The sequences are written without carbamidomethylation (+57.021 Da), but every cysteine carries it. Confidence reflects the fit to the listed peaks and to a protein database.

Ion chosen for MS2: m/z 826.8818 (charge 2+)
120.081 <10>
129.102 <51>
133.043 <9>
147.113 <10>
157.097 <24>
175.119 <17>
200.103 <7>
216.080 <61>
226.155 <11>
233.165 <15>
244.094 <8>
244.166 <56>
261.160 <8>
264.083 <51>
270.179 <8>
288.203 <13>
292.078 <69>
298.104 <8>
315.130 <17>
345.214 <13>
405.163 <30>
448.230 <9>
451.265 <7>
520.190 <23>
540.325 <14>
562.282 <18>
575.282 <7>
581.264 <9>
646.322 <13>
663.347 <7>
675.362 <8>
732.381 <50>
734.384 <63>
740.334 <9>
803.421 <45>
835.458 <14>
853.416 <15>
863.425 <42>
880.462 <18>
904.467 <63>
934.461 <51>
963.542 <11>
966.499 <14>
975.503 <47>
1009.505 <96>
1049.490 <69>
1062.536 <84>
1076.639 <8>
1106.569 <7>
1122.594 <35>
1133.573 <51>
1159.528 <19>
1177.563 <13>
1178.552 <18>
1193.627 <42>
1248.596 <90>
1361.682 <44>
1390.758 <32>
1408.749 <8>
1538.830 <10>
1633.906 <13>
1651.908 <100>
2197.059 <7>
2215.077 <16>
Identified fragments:
175.119	y1 +R
288.203	y2 +L
448.230	y3 +C
562.282	y4 +N
675.362	y5 +L
732.381	y6 +G
803.421	y7 +A
904.467	y8 +T
975.503	y9 +A
1062.536	y10 +S
1133.573	y11 +A
1248.596	y12 +D
1361.682	y13 +L
292.078	b2 +CM
405.163	b3 +L
520.190	b4 +D
133.043	a1
264.083	a2
Likeliest peptide: CMLDASATAGLNCLR (99%)
Explained intensity: 40%
Bonds covered: 13 of 14
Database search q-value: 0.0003
Neutral mass: 1651.749 Da
Order not fixed by the main ion series: C1-M2

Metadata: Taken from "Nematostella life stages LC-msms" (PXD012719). The sample was prepared from Nematostella vectensis. Digest: trypsin. For these measurements the instrument was Q Exactive. Charge deconvolution was applied to those fragments whose charge was readable.